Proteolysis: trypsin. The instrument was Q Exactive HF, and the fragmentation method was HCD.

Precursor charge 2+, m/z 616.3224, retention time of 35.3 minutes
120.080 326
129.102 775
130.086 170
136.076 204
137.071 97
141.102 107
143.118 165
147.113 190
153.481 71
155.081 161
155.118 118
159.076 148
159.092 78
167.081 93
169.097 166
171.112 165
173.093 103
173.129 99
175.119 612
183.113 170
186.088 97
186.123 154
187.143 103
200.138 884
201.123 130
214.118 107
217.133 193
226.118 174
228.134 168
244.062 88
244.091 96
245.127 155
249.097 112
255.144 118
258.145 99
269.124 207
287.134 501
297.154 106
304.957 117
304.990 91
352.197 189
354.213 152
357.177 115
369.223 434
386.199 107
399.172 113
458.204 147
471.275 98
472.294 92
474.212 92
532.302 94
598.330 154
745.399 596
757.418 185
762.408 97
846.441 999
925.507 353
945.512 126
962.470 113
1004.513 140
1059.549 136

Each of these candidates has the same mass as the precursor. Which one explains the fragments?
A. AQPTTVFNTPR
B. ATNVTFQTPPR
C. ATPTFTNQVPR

Candidate B.

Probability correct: 99%
Annotated peaks: imm. F at 120.080, b2-H2O at 155.081, b2 at 173.093, y1 at 175.119, y2-NH3 at 255.144, b3-H2O at 269.124, b3 at 287.134, y3-NH3 at 352.197, y3 at 369.223, b4 at 386.199, y5 at 598.330, y6 at 745.399, y7 at 846.441, y8 at 945.512, y9 at 1059.549